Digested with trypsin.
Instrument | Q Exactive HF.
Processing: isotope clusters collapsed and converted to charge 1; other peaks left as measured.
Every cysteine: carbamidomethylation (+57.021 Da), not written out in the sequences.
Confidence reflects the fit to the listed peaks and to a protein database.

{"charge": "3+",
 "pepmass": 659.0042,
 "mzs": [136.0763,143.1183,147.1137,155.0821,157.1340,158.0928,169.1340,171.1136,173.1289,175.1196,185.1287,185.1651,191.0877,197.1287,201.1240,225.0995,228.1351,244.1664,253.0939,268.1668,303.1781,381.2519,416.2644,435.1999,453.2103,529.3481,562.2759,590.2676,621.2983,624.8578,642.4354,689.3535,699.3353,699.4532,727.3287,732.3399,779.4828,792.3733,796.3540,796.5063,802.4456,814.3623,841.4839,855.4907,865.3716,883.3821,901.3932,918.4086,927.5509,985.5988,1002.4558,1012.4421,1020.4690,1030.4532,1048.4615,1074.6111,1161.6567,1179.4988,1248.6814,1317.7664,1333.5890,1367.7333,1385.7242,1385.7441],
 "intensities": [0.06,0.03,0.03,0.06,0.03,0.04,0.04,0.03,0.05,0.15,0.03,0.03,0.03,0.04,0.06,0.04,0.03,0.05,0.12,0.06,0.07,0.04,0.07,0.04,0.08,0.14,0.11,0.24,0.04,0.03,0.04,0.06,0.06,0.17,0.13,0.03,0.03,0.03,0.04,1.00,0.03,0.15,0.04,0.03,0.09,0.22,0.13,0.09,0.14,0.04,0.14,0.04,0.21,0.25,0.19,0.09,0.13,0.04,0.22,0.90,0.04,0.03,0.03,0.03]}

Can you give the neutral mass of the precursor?
It is 1973.991 Da, since (m/z − 1.00728) × 3 gives that value.

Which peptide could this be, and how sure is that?
HDSLHHSSFMPGILLGAR
Confidence: very high
Competing matches: none

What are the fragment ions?
internal GI-CO	143.1183
internal PG	155.0821
y1-NH3	158.0928
internal GI	171.1136
internal SL-CO	173.1289
y1	175.1196
internal SL	201.1240
a2	225.0995
b2	253.0939
internal PGI	268.1668
y3	303.1781
internal PGIL	381.2519
y4	416.2644
b4-H2O	435.1999
b4	453.2103
y5	529.3481
a5	562.2759
b5	590.2676
y6	642.4354
a6	699.3353
y7	699.4532
b6	727.3287
y8-NH3	779.4828
b7-H2O	796.3540
y8	796.5063
b7	814.3623
b8-H2O	883.3821
b8	901.3932
y9	927.5509
a9	1020.4690
b9-H2O	1030.4532
b9	1048.4615
y10	1074.6111
y11	1161.6567
b10	1179.4988
y12	1248.6814
b12	1333.5890
y13-H2O	1367.7333
y13	1385.7441

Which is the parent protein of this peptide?
4-hydroxy-tetrahydrodipicolinate reductase (dapB, A0ABY3YY15), residues 214 to 231.